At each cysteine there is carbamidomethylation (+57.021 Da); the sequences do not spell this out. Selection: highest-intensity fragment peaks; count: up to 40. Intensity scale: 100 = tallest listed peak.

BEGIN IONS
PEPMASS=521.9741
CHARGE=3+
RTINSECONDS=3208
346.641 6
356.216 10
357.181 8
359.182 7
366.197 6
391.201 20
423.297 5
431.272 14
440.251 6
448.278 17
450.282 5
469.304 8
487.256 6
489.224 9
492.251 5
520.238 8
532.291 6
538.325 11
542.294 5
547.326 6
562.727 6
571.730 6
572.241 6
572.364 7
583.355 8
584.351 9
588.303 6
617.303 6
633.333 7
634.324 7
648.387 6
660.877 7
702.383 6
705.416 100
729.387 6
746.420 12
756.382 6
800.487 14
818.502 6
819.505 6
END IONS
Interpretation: LIELNYLGTVSLTK [very strong, 99%]
Modified residues: none | Precursor error: +5.4 ppm | Share of listed intensity explained: 56% | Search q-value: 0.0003 | Protein: Dehydrogenase/reductase SDR family member 7 (DHRS7, Q9Y394) | Residues: 158-171 | Measured neutral mass: 1562.900 Da
Peak annotations: 448.278 -> y4, 648.387 -> y6, 705.416 -> y7, 818.502 -> y8, 356.216 -> b3, 469.304 -> b4, 583.355 -> b5, 746.420 -> b6, 800.487 -> y8-H2O, 729.387 -> b6-NH3, 357.181 -> int ELN, 391.201 -> int LNY, 520.238 -> int ELNY, 819.505 -> y8 iso1

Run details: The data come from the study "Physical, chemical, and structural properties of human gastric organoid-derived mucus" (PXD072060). Organisms in this study: Homo sapiens and Sus scrofa domesticus. Cleavage enzyme: trypsin. The instrument in this experiment was Bruker Daltonics timsTOF series.